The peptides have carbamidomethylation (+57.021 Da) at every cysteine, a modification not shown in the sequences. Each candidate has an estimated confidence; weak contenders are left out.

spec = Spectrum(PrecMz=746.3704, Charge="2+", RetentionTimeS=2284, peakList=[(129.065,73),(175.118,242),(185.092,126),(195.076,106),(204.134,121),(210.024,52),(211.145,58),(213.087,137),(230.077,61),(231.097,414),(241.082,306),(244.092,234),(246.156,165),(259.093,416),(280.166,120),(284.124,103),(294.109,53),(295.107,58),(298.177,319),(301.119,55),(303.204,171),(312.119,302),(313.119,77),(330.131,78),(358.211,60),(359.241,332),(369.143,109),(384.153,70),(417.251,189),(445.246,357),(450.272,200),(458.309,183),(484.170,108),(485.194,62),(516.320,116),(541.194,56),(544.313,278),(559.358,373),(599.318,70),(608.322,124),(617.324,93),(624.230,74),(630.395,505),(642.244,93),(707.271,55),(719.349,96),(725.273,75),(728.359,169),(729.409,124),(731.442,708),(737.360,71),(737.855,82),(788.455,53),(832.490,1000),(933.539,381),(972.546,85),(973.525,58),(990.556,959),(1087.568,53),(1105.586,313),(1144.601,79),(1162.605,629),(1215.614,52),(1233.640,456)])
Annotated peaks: 129.07 (internal AG) | 175.12 (y1) | 230.08 (internal GDG) | 231.10 (a2) | 241.08 (b2-H2O) | 244.09 (internal AGD) | 246.16 (y2) | 259.09 (b2) | 312.12 (b3-H2O) | 330.13 (b3) | 359.24 (y3) | 369.14 (b4-H2O) | 458.31 (y4) | 484.17 (b5-H2O) | 541.19 (b6-H2O) | 559.36 (y5) | 608.32 (y13-H2O²⁺) | 617.32 (y13²⁺) | 630.40 (y6) | 642.24 (b7-H2O) | 731.44 (y7) | 737.36 (p-H2O²⁺) | 737.86 (p-NH3²⁺) | 832.49 (y8) | 933.54 (y9) | 972.55 (y10-H2O) | 973.53 (y10-NH3) | 990.56 (y10) | 1087.57 (y11-H2O) | 1105.59 (y11) | 1144.60 (y12-H2O) | 1162.61 (y12) | 1233.64 (y13)
Best hit: EEAGDGTTTATVLAR - almost certain
Modifications: none
Chemical formula: C60H102N18O26
Error: +3.3 ppm
Bonds covered: 13 of 14
Protein match: 60 kDa heat shock protein, mitochondrial (HSPD1, P10809)
Location: 107-121
Measured neutral mass: 1490.726 Da
Stretches of unproven order: none

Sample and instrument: Derived from Homo sapiens. Proteins were cut into peptides with trypsin. Mass spectrometer: Orbitrap Eclipse. Fragmentation method: HCD.